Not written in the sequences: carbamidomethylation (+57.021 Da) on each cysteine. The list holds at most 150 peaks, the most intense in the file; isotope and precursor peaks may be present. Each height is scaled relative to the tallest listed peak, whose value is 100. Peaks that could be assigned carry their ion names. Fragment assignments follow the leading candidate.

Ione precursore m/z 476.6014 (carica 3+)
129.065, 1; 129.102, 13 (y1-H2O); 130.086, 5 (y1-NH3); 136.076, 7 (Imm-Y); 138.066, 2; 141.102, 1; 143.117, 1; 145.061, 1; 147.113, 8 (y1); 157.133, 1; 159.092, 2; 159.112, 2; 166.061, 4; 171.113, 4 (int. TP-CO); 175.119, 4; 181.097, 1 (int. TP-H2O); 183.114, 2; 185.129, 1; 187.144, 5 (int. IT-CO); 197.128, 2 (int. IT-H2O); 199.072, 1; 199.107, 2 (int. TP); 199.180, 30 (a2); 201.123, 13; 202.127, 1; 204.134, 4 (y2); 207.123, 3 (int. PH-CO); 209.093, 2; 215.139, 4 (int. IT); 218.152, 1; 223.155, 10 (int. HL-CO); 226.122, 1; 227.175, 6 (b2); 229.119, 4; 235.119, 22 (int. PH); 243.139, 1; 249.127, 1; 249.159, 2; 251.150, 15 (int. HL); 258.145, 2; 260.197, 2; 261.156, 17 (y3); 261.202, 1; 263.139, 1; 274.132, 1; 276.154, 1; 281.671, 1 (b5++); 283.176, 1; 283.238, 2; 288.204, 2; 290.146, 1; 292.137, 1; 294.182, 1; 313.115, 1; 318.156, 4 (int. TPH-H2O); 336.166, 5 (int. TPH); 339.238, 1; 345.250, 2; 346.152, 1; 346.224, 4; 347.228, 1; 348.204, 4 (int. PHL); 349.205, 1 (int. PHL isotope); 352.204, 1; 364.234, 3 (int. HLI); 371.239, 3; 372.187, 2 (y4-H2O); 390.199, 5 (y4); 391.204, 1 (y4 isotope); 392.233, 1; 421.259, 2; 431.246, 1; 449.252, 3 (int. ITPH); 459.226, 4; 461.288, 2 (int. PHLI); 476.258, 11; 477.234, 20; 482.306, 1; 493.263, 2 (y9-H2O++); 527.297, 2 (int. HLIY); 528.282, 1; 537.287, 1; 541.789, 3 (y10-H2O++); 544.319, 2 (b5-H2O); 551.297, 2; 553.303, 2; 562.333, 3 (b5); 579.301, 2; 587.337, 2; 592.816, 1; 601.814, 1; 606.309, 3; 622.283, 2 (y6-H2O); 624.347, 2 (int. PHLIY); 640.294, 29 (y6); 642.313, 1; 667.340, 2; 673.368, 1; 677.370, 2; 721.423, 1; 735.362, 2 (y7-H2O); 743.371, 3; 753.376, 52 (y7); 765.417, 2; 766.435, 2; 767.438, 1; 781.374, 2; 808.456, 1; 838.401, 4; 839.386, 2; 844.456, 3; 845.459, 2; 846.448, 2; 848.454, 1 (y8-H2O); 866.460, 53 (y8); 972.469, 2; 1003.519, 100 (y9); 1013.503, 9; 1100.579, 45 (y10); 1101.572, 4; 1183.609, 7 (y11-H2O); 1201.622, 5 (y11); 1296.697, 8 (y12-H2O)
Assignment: IITPHLIYSEGGK - 0.99
Monoisotopic mass: 1426.7820 Da; Error: +0.2 ppm; Matched intensity: 74%; Backbone bonds with an ion: 10 of 12; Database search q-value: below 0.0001; Neutral mass: 1426.782 Da; Order taken from the database: Y8-S9

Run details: Sample details: organism: Cuerna striata; material: spermatostyles (pooled from several males); extract: SDS-PAGE gel slice, in-gel tryptic digest; fraction: gel slice 2. The peptides result from digestion with trypsin. Spectra from Orbitrap Fusion Lumos.